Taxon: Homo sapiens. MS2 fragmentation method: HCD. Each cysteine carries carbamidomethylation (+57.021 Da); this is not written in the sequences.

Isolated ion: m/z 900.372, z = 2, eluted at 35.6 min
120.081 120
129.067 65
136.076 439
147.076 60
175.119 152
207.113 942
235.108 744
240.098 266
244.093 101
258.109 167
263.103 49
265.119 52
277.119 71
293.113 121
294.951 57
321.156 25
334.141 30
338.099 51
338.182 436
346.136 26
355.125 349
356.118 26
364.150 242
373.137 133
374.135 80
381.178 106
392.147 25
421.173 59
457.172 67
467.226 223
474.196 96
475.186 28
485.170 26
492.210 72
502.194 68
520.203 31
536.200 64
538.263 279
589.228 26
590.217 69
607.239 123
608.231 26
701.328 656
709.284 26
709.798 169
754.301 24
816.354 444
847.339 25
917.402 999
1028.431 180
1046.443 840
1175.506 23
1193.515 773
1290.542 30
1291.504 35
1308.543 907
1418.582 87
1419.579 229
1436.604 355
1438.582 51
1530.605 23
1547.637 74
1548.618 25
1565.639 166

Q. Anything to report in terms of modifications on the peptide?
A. No modification to report.

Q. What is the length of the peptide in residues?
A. A total of 14 residues.

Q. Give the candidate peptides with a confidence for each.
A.
  AYEQDFETDYAEYR, firm

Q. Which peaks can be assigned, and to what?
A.
ion	m/z
y1+ +R	175.119
y2+ +Y	338.182
y3+ +E	467.226
y4+ +A	538.263
y5+ +Y	701.328
y6+ +D	816.354
y7+ +T	917.402
y8+ +E	1046.443
y9+ +F	1193.515
y10+ +D	1308.543
y11+ +Q	1436.604
y12+ +E	1565.639
b2+ +AY	235.108
b3+ +E	364.150
b4+ +Q	492.210
b5+ +D	607.239
b6+ +F	754.301
y2-NH3+	321.156
y8-H2O+	1028.431
y9-H2O+	1175.506
y10-H2O+	1290.542
y10-NH3+	1291.504
y11-H2O+	1418.582
y11-NH3+	1419.579
y11-H2O++	709.798
y12-H2O+	1547.637
y12-NH3+	1548.618
b4-H2O+	474.196
b4-NH3+	475.186
b5-H2O+	589.228
b5-NH3+	590.217
a2+	207.113
int(EQ-H2O)	240.098
int(QD)	244.093
int(EQ)	258.109
int(DF)	263.103
int(YE-CO)	265.119
int(FE)	277.119
int(YE)	293.113
int(EQD-H2O)	355.125
int(EQD)	373.137
int(DFE-H2O)	374.135
int(DFE)	392.147
int(YEQ)	421.173
int(EQDF)	520.203
int(YEQD)	536.200
imm(F)	120.081
imm(Y)	136.076

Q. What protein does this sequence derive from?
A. RNA polymerase II elongation factor ELL3 (ELL3, Q9HB65), residues 302 to 315.